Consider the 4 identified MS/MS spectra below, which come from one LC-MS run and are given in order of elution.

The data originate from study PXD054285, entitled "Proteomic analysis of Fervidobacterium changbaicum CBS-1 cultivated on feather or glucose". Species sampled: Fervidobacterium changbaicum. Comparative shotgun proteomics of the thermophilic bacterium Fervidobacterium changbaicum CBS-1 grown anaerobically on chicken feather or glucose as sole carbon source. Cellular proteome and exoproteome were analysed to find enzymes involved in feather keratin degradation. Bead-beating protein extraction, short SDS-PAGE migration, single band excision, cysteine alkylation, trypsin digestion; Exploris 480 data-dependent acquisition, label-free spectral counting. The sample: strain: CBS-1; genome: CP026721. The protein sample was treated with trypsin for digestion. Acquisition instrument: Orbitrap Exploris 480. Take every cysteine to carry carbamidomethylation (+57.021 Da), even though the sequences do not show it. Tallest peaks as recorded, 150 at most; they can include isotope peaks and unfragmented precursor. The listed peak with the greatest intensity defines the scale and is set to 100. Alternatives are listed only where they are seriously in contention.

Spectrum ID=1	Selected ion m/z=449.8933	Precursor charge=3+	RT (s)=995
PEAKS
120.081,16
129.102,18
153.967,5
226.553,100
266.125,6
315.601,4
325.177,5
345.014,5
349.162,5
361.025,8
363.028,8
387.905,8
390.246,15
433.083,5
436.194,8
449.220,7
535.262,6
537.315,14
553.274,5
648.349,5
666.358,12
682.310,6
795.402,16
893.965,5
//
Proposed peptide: HGATSVEEFKSR
Reliability: high
Modified residues: none
Calculated monoisotopic mass: 1346.6579 Da
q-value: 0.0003
Order not fixed by the main ion series: H1-A3, T4-V6, K10-R12
Peak assignments: 390.246 (y3), 537.315 (y4), 666.358 (y5), 795.402 (y6), 266.125 (b3), 553.274 (b6), 682.310 (b7), 648.349 (y5-H2O), 349.162 (b4-H2O), 436.194 (b5-H2O), 535.262 (b6-H2O), 120.081 (imm F)

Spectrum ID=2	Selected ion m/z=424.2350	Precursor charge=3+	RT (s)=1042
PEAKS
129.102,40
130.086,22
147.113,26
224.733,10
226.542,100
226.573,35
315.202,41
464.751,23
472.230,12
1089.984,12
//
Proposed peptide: RWEKENIPAK
Reliability: high
Modified residues: none
Calculated monoisotopic mass: 1269.6830 Da
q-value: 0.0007
Organism: Fervidobacterium changbaicum
Order not fixed by the main ion series: R1-W2, K4-I7, P8-A9
Peak assignments: 147.113 (y1), 315.202 (y3), 464.751 (y8 2+), 472.230 (b3), 129.102 (y1-H2O), 130.086 (y1-NH3)

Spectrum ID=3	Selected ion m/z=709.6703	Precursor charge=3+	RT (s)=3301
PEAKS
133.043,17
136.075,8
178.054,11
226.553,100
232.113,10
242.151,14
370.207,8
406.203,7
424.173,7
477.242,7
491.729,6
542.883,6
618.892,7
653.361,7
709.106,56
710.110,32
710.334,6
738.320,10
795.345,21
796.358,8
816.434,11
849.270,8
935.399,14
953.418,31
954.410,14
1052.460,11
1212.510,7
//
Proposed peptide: LQQPSVYVCVGTGCTASGSR
Reliability: very high
Modified residues: only the fixed ones
Calculated monoisotopic mass: 2125.9885 Da
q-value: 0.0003
Order not fixed by the main ion series: L1-Q2, P4-V6, G11-T12, C14-T15, S17-R20
Peak assignments: 406.203 (y4), 477.242 (y5), 738.320 (y7), 795.345 (y8), 953.418 (y10), 1052.460 (y11), 1212.510 (y12), 242.151 (b2), 370.207 (b3), 653.361 (b6), 816.434 (b7), 935.399 (y10-H2O), 133.043 (imm C(cam)), 136.075 (imm Y)

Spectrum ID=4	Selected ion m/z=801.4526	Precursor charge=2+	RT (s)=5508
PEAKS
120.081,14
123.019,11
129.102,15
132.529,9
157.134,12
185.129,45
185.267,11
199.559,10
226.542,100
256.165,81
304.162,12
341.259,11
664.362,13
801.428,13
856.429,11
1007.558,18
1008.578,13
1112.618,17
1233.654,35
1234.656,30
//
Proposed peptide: IAAIPEPFVTMTLAK
Reliability: high
Modified residues: none
Calculated monoisotopic mass: 1600.8899 Da
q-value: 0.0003
Organism: Fervidobacterium changbaicum
Order not fixed by the main ion series: I1-A2, P5-E6, P7-K15
Peak assignments: 1007.558 (y9), 1233.654 (y11), 185.129 (b2), 256.165 (b3), 129.102 (y1-H2O), 157.134 (a2), 120.081 (imm F), 1234.656 (y11 M+1)